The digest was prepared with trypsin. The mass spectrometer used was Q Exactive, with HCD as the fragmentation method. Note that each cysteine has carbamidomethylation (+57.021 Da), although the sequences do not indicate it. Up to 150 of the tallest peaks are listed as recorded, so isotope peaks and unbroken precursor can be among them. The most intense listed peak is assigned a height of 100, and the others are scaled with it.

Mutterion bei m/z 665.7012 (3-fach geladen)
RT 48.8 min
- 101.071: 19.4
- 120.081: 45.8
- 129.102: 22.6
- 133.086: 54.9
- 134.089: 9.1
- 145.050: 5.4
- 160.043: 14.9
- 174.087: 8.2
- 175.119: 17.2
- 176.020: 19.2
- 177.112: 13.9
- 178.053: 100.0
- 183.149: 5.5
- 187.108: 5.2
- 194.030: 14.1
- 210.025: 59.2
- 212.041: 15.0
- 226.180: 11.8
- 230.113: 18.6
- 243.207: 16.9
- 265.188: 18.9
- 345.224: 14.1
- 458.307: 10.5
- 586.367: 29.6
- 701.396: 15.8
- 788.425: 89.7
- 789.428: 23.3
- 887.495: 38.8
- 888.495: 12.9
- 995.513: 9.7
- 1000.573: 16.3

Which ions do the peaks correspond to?
101.071: imm(Q); 120.081: imm(F); 175.119: y1; 187.108: int. VS; 230.113: int. TQ; 345.224: y3; 458.307: y4; 586.367: y5; 701.396: y6; 788.425: y7; 789.428: y7 13C; 887.495: y8; 888.495: y8 13C; 995.513: b8; 1000.573: y9

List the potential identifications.
EKFTLFTQLVSDQLGLR
Confidence: very high, 99%
Also possible: nothing close